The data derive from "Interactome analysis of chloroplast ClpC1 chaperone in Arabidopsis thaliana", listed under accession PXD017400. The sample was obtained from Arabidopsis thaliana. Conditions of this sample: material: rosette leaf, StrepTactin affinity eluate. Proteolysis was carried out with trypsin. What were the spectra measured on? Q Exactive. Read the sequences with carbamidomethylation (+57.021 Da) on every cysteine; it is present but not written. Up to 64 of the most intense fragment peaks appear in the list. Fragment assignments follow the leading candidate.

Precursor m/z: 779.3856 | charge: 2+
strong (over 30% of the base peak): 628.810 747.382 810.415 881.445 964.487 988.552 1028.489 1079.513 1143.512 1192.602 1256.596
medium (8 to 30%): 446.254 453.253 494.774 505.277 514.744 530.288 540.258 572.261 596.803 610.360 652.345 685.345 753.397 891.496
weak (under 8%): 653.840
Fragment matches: 505.277 y4, 514.744 y9²⁺, 530.288 b5, 540.258 y10-CH4SO²⁺, 572.261 y10²⁺, 596.803 y11-CH4SO²⁺, 628.810 y11²⁺, 652.345 y5, 685.345 y12²⁺, 747.382 prec-CH4SO²⁺, 753.397 y6, 810.415 y7, 881.445 y8, 964.487 y9-CH4SO, 1028.489 y9, 1079.513 y10-CH4SO, 1143.512 y10, 1192.602 y11-CH4SO, 1256.596 y11
Best match: STILDM[Oxidation]AGTFSDKR [high]
Modifications: oxidation on M6; Precursor mass error: +4.0 ppm; Cleavages seen: 9 of 13; Species: Arabidopsis thaliana; Neutral mass: 1556.757 Da